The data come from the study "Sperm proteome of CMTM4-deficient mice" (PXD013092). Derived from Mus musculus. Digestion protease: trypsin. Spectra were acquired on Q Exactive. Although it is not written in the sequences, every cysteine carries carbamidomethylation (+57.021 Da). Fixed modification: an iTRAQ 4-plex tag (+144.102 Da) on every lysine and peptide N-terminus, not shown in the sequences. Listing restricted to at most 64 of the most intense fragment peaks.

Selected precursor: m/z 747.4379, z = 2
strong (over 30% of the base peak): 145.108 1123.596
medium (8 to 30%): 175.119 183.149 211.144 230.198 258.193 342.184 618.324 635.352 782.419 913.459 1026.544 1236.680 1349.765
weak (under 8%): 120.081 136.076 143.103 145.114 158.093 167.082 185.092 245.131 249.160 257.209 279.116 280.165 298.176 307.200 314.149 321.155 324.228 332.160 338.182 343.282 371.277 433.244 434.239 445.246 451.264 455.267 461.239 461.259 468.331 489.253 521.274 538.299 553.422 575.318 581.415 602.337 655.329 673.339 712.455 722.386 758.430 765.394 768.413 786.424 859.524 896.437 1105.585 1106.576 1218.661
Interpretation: ILPIMFPSLYR - very high, 99%
Modifications: only the fixed ones
Formula: C70[13C]3H116N15[15N]O15S
Taxon: Mus musculus
Annotated peaks: imm F 120.081, imm Y 136.076, whole tag 145.108, y1-NH3+ 158.093, int. PS-H2O 167.082, y1+ 175.119, int. LP-CO 183.149, int. PS 185.092, int. LP 211.144, a1+ 230.198, int. IM 245.131, b1+ 258.193, int. MF 279.116, int. PSL-H2O 280.165, int. PSL 298.176, int. FPS-H2O 314.149, y2-NH3+ 321.155, int. LPI 324.228, int. FPS 332.160, y2+ 338.182, int. PIM 342.184, a2+ 343.282, b2+ 371.277, y3-NH3+ 434.239, int. FPSL 445.246, y3+ 451.264, int. LPIM 455.267, int. PSLY 461.239, b3+ 468.331, int. PIMF 489.253, y4-NH3+ 521.274, y4+ 538.299, a4+ 553.422, b4+ 581.415, y5-NH3+ 618.324, y5+ 635.352, int. PIMFPS 673.339, b5+ 712.455, y6-NH3+ 765.394, y6+ 782.419, b6+ 859.524, y7-NH3+ 896.437, y7+ 913.459, y8+ 1026.544, y9-H2O+ 1105.585, y9-NH3+ 1106.576, y9+ 1123.596, y10-H2O+ 1218.661, y10+ 1236.680